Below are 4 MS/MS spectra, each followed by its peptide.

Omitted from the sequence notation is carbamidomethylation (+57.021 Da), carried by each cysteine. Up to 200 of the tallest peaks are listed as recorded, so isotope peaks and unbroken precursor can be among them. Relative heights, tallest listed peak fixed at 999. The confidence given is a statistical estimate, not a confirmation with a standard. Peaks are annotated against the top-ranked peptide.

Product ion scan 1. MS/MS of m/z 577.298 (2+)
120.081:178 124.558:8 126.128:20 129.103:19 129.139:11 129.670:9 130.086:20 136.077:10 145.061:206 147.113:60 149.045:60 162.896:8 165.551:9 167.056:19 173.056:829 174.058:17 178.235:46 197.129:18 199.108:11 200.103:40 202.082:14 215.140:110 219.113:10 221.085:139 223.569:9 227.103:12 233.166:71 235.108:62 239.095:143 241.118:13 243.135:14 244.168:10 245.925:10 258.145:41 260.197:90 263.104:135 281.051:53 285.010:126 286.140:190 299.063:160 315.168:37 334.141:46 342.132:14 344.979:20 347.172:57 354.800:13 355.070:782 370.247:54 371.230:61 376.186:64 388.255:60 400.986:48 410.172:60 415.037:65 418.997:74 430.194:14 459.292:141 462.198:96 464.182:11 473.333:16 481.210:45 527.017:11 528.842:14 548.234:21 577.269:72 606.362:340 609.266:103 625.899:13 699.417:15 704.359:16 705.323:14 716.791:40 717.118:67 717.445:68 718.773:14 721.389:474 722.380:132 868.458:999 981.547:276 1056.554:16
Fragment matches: immonium F 120.081; y1-H2O 129.103; y1-NH3 130.086; a1 145.061; y1 147.113; b1 173.056; b1 M+1 174.058; internal AQ 200.103; internal FA 219.113; internal FD-CO 235.108; a2 258.145; y2 260.197; internal FD 263.104; b2 286.140; internal DFA 334.141; internal FAQ 347.172; y3-H2O 370.247; y3-NH3 371.230; internal IFD 376.186; y3 388.255; internal FDF 410.172; y4 459.292; internal DFAQ 462.198; internal FDFA 481.210; b4 548.234; y5 606.362; y6-NH3 704.359; y6 721.389; y7 868.458; y8 981.547
Best candidate: [+43.0058]-EIFDFAQIK (90%)
Chemical formula: C54H80N12O16
Explained intensity: 63%
Backbone bonds with an ion: 8 of 8
Protein: phosphoglucomutase (alpha-D-glucose-1,6-bisphosphate-dependent) (LOC113503659, A0A7E5WL71)

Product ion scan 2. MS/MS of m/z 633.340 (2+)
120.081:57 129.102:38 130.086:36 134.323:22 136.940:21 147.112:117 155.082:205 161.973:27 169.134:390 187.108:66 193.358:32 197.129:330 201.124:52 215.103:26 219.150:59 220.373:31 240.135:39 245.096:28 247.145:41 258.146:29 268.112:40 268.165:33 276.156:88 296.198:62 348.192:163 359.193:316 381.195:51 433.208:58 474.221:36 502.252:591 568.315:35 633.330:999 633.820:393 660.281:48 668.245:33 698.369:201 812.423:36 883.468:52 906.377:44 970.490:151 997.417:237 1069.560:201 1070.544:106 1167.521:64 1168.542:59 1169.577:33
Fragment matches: y1-H2O 129.102; y1-NH3 130.086; y1 147.112; a2 169.134; internal VS 187.108; b2 197.129; y2-H2O 258.146; y2 276.156; b3 296.198; y4 502.252; b6 568.315; y6 698.369; y7 812.423; y8 883.468; y9 970.490; y10 1069.560
Best candidate: PVVSANPVPEEK (99%)
Chemical formula: C56H92N14O19
Explained intensity: 42%
Backbone bonds with an ion: 8 of 11

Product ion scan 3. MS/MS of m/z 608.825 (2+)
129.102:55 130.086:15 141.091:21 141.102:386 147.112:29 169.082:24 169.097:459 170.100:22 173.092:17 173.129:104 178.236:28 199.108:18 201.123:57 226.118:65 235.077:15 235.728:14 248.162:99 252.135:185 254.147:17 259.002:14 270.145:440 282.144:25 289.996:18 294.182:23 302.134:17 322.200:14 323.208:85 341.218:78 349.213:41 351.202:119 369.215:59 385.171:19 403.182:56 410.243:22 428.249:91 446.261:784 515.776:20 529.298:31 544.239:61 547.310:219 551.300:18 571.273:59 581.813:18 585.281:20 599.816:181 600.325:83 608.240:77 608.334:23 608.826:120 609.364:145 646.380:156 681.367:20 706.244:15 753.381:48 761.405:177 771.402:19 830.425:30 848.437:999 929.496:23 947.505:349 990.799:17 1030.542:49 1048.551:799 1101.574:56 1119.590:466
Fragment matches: y1-H2O 129.102; y1-NH3 130.086; a2 141.102; y1 147.112; b2 169.097; b2 M+1 170.100; internal AT 173.092; internal TV-CO 173.129; internal TP 199.108; internal TV 201.123; y2 248.162; b3-H2O 252.135; b3 270.145; internal VSD 302.134; a4 341.218; y3 349.213; b4-H2O 351.202; b4 369.215; internal TVSD 403.182; y4-H2O 428.249; y4 446.261; y10-H2O^2 515.776; y5-H2O 529.298; y5 547.310; y11-H2O^2 551.300; b6 571.273; prec-H2O^2 599.816; prec^2 608.826; y6 646.380; b8-H2O 753.381; y7 761.405; y8-H2O 830.425; y8 848.437; y9-H2O 929.496; y9 947.505; y10-H2O 1030.542; y10 1048.551; y11-H2O 1101.574; y11 1119.590
Best candidate: PATVSDVTPTTK (99%)
Chemical formula: C52H89N13O20
Explained intensity: 89%
Backbone bonds with an ion: 11 of 11
Protein: Uncharacterized protein LOC113509034 isoform X3 (LOC113509034, A0A7E5X655)

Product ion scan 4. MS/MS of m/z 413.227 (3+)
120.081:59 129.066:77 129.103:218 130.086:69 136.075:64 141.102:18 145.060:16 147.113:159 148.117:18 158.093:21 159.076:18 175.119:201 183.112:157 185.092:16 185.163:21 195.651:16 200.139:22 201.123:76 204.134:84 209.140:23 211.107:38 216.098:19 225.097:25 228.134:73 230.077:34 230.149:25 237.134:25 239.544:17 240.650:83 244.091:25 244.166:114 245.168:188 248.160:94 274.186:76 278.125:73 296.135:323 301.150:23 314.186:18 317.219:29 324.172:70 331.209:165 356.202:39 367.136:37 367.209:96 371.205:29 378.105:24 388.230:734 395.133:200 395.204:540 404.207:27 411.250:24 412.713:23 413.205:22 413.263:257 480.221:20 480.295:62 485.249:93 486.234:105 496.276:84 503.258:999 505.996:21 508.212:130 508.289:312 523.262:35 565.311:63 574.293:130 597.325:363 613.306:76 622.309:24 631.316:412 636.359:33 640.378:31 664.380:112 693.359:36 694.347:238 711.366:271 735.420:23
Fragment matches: internal GA 129.066; y1-NH3 158.093; b2 159.076; y1 175.119; internal HV-CO 209.140; internal SH 225.097; internal VGA 228.134; internal N[+0.9840]GG 230.077; internal HV 237.134; internal GAN[+0.9840] 244.091; y2 274.186; b3-H2O 278.125; b3 296.135; y3-NH3 314.186; y3 331.209; a4 367.209; y4-NH3 371.205; y4 388.230; b4 395.204; a5 480.295; y5-NH3 486.234; y5 503.258; b5 508.289; y6 574.293; y7 631.316; b7 664.380; b8 735.420
Best candidate: ASHVLVGAN[+0.9840]GGVR (99%)
Chemical formula: C52H88N18O17
Explained intensity: 55%
Backbone bonds with an ion: 11 of 12

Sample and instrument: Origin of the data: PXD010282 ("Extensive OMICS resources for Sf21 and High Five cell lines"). Organisms in this study: Spodoptera frugiperda and Trichoplusia ni. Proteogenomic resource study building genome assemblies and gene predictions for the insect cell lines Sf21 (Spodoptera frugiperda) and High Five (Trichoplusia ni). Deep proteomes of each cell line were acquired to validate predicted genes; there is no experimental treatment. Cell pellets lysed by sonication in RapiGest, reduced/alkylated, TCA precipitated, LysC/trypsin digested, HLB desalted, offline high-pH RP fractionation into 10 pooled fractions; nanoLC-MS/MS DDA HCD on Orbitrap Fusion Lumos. Proteins were proteolysed with trypsin. Processing: isotope clusters collapsed and converted to charge 1; other peaks left as measured.